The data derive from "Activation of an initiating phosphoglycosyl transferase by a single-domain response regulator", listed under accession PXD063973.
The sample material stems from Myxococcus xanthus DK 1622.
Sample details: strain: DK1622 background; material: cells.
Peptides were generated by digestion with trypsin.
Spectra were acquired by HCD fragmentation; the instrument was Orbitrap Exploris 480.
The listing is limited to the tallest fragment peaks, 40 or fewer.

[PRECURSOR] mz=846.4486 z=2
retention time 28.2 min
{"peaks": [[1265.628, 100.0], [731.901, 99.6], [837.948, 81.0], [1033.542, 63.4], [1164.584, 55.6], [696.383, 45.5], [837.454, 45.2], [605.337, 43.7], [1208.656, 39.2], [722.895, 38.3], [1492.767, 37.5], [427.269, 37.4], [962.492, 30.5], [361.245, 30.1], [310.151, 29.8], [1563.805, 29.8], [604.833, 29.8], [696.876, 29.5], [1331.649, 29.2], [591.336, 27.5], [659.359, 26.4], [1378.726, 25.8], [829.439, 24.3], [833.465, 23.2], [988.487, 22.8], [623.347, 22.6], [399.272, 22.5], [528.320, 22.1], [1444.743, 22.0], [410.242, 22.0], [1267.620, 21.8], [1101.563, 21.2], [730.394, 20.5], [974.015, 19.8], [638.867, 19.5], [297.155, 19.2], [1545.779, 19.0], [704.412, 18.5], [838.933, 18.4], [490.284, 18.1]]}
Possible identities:
1. KANLTMAEELTELTK (confidence 99%)
Mods: none
Calculated monoisotopic mass: 1690.8811 Da
Error: +0.9 ppm
Bond coverage: 14 of 14
Source protein: Uncharacterized protein (MXAN_5727, Q1D0F8)
Species: Myxococcus xanthus
Stretches of unproven order: none
Peaks accounted for: b3-NH3 = 297.155; y3 = 361.245; a4 = 399.272; b4-NH3 = 410.242; b4 = 427.269; y4 = 490.284; b5 = 528.320; y5 = 591.336; b6 = 659.359; y6 = 704.412; b7 = 730.394; y7 = 833.465; p-H2O^2+ = 837.454; p-NH3^2+ = 837.948; y8 = 962.492; b9 = 988.487; y9 = 1033.542; b10 = 1101.563; y10 = 1164.584; y11 = 1265.628; b12 = 1331.649; y12 = 1378.726; b13 = 1444.743; y13 = 1492.767; b14 = 1545.779; y14 = 1563.805